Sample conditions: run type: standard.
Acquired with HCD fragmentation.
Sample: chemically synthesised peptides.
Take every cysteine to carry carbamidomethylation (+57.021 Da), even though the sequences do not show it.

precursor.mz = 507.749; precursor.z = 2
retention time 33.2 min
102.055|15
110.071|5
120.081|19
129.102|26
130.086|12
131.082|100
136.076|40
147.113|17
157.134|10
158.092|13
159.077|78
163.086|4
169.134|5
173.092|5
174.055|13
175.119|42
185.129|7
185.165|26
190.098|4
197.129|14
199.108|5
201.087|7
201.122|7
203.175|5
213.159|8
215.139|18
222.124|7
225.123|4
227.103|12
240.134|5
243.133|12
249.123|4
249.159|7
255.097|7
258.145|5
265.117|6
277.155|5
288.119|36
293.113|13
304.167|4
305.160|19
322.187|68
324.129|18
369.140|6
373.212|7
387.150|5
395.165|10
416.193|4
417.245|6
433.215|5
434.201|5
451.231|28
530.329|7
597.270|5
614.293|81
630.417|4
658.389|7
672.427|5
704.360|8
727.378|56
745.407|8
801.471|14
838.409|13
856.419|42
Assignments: y1 (175.12); y2 (322.19); y3 (451.23); y4 (614.29); y5 (727.38); y6 (856.42); b2 (159.08); b3 (288.12); y1-NH3 (158.09); y2-NH3 (305.16); y3-H2O (433.22); y3-NH3 (434.20); y4-NH3 (597.27); y6-H2O (838.41); a2 (131.08); internal AE-CO (173.09); internal AE (201.09); internal EL-CO (215.14); internal EL-H2O (225.12); internal EL (243.13); internal LY-CO (249.16); internal YE-CO (265.12); internal LY (277.16); internal YE (293.11); immonium E (102.06); immonium F (120.08); immonium Y (136.08)
Candidate: SAELYEFR (0.99)
Chemical formula: C46H67N11O15; Share of listed intensity explained: 70%